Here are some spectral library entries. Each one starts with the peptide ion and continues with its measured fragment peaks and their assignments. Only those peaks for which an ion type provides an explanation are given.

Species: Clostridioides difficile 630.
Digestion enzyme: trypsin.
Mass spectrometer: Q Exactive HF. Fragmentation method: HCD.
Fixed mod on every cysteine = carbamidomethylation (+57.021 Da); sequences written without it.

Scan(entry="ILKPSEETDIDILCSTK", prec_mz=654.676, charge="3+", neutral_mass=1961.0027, mz=[102.0557,129.1027,147.1130,169.1339,199.1805,227.1761,335.1928,495.2253,608.3075,659.2513,721.3881,836.4183,949.5022,1013.5192,1064.5295,1241.6295], ab=[0.148,0.883,0.205,0.069,0.522,0.217,0.193,0.499,0.625,0.360,0.320,1.000,0.173,0.391,0.153,0.083], ann=["Imm-E","y1-18","y1","b3-18^2","a2","b2","y3","y4","y5","int(PSEETD)","y6","y7","y8","b9","y9","b11"])
Est. probability: 99%

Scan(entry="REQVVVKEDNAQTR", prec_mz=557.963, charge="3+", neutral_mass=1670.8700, mz=[102.0553,158.0925,175.1192,228.1705,257.1419,276.1678,306.6768,387.1982,404.2250,414.2092,472.7279,475.2632,475.7755,481.2392,484.7809,485.2832,513.2786,530.7755,542.2941,551.9604,552.2914,584.3508,589.3057,595.3218,612.3467,683.4207,694.3862,704.3320,711.4155,833.3753,839.5092,944.4485,961.4697,1060.5366], ab=[0.046,0.041,0.154,0.112,0.049,0.083,0.052,0.043,0.110,0.353,0.063,0.187,0.116,0.201,0.176,0.233,0.687,0.054,0.123,0.093,0.134,0.319,0.525,0.068,0.941,0.507,0.048,0.608,0.799,1.000,0.141,0.072,0.501,0.207], ann=["Imm-E","y1-17","y1","int(VK)","b4^2","y2","b5^2","y3-17","y3","b3","y8-17^2","y4","b8-18^2","y8^2","b8^2","a4","b4","y9^2","b9^2","precursor-18^3","precursor-17^3","a5","y5","b5-17","b5","a6","b6-17","y6","b6","y7","b7","y8-17","y8","y9"])
Est. probability: 99%

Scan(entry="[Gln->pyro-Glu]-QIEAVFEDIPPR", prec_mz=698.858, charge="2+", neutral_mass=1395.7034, mz=[102.0555,120.0810,175.1194,197.1292,201.0864,225.1232,272.1692,326.1704,351.2145,352.1991,354.1664,369.2248,392.1464,397.2057,407.1890,425.2028,482.3101,496.2737,524.2720,597.3358,726.3788,873.4460,972.5135,1043.5503], ab=[0.105,0.261,0.260,0.251,0.195,0.271,0.036,0.048,0.055,0.058,0.750,1.000,0.031,0.034,0.032,0.860,0.482,0.047,0.225,0.141,0.231,0.891,0.233,0.031], ann=["Imm-E","Imm-F","y1","a2","int(EA)","b2","y2","a3","y3-18","y3-17","b3","y3","int(FED)","a4","b4-18","b4","y4","a5","b5","y5","y6","y7","y8","y9"])
Est. probability: 99%

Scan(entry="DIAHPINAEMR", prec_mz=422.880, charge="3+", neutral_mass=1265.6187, mz=[110.0718,158.0933,175.1189,201.1238,306.1605,506.2427,620.2818,813.3989,830.4191], ab=[0.309,0.050,0.213,1.000,0.267,0.108,0.180,0.137,0.846], ann=["Imm-H","y1-17","y1","a2","y2","y4","y5","y7-17","y7"])
Est. probability: 99%

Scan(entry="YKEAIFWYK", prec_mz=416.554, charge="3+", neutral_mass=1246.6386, mz=[120.0811,129.1025,130.0868,136.0760,147.1131,159.0916,183.0766,201.0871,275.1390,292.1660,306.1613,310.1763,329.1845,334.1554,421.2083,492.2461,496.2567,577.3389,605.3276,643.3250], ab=[1.000,0.442,0.135,0.452,0.276,0.193,0.031,0.074,0.066,0.191,0.161,0.683,0.057,0.245,0.060,0.212,0.385,0.029,0.079,0.381], ann=["Imm-F","y1-18","y1-17","Imm-Y","y1","Imm-W","int(EA-18)","int(EA)","b2-17","b2","int(FW-28)","y2","int(KEA)","int(FW)","b3","b4","y3","a5","b5","y4"])
Est. probability: 99%